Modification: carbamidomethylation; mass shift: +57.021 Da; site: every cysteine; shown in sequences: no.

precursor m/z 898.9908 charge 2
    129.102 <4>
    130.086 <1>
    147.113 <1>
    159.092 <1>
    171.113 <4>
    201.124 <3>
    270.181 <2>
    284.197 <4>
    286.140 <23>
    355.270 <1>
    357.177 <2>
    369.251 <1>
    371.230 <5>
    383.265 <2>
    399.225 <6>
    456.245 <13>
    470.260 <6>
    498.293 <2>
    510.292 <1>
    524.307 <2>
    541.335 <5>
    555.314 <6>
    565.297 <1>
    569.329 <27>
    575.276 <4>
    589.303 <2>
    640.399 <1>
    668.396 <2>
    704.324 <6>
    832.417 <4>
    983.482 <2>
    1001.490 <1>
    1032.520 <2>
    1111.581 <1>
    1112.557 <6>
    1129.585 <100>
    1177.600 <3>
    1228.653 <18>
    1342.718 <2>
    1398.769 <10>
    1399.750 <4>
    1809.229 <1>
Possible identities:
#1 VADIGLVPTVKEGENGAK - 99%
Modifications: none | Calculated mass: 1795.9680 Da | Bonds covered: 10 of 17 | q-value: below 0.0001 | Source protein: Putative ferredoxin-dependent sulfite reductase (sir, A0A060HMR1) | Position in protein: 203-220 | Protein's organism: Nitrososphaera viennensis
Peak assignments:
y1	147.11
y6	575.28
y7	704.32
y8	832.42
y11	1129.59
y11^2	565.30
y12	1228.65
y14	1398.77
b2	171.11
b3	286.14
b4	399.23
b5	456.25
b6	569.33
b7	668.40
y1-18	129.10
y1-17	130.09
y2-17	201.12
y11-18	1111.58
y11-17	1112.56
a4	371.23
a6	541.34
a7	640.40
internal-GLV	270.18
internal-IGL	284.20
internal-ADIG	357.18
internal-IGLV	383.27
internal-PTVKE	555.31

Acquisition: The material is from Nitrososphaera viennensis EN76. Recorded for this sample: strain: EN76; material: cells; treatment: copper limitation (TETA chelator); time: 13 days; extract: TRIzol protein extract. Enzyme: trypsin. MS/MS acquired on Q Exactive Plus. Fragments with a clear isotope pattern were recalculated as singly charged ions.